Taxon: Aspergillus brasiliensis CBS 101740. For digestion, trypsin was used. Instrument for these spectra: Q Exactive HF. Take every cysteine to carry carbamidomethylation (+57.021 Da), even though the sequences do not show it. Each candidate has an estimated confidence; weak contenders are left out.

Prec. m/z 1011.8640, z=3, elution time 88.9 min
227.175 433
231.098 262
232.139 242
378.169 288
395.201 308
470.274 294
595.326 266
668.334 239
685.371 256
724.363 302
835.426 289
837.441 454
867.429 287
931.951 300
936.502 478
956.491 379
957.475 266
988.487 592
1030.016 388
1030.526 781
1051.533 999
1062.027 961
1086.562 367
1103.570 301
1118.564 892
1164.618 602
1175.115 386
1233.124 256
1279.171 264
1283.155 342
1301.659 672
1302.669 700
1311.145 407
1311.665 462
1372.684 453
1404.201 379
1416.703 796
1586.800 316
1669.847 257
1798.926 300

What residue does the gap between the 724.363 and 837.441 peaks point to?
The residue mass of leucine or isoleucine (L/I) is 113.084, which matches the gap of 113.078.

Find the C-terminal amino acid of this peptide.
R, arginine.

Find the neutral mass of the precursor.
Mass (neutral) 3032.570 Da, computed as (m/z − 1.00728) × 3.

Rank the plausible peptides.
LIWGTNLLFLEM(ox)GIDHIDVLESLYGR (almost certain, 99%)

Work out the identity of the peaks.
b2	227.175
y2	232.139
y3-17	378.169
y3	395.201
b4	470.274
y5	595.326
b6-17	668.334
b6	685.371
y6	724.363
y15-64(2+)	835.426
y7	837.441
y15(2+)	867.429
y16(2+)	931.951
y8	936.502
y17-64(2+)	956.491
y17(2+)	988.487
y18-64(2+)	1030.016
y18-64(2+)+i	1030.526
y9	1051.533
y18(2+)	1062.027
y19-64(2+)	1086.562
y19(2+)	1118.564
y10	1164.618
y20(2+)	1175.115
y11	1301.659
y23-17(2+)	1302.669
y23(2+)	1311.145
b23-17(2+)	1311.665
y24(2+)	1404.201
y12	1416.703
y14	1586.800
y15-64	1669.847